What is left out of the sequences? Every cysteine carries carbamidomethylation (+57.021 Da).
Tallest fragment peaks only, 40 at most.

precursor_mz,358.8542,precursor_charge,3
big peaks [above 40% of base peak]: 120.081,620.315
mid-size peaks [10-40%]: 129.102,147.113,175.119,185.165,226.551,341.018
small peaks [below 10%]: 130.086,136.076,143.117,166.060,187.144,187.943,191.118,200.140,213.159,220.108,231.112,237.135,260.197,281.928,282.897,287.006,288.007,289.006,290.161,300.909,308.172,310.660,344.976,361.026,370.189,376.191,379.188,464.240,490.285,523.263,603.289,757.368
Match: FAVHPFNSR
Reliability: almost certain
Other contenders: none in contention
Modified residues: none
Share of listed intensity explained: 46%
Backbone bonds with an ion: 6 of 8
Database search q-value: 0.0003
Neutral mass: 1073.541 Da
Peak assignments: [(120.08, "immonium F"), (175.12, "y1"), (191.12, "a2"), (237.14, "int. VH"), (308.17, "int. AVH"), (310.66, "y5^2+"), (370.19, "y6-H2O^2+"), (376.19, "y3"), (379.19, "y6^2+"), (464.24, "y8^2+"), (523.26, "y4"), (603.29, "y5-NH3"), (620.32, "y5"), (757.37, "y6")]

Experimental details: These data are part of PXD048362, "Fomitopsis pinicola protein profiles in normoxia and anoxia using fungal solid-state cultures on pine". The sample was prepared from Fomitopsis pinicola. The protease used was trypsin. Acquisition was done on Orbitrap Exploris 480.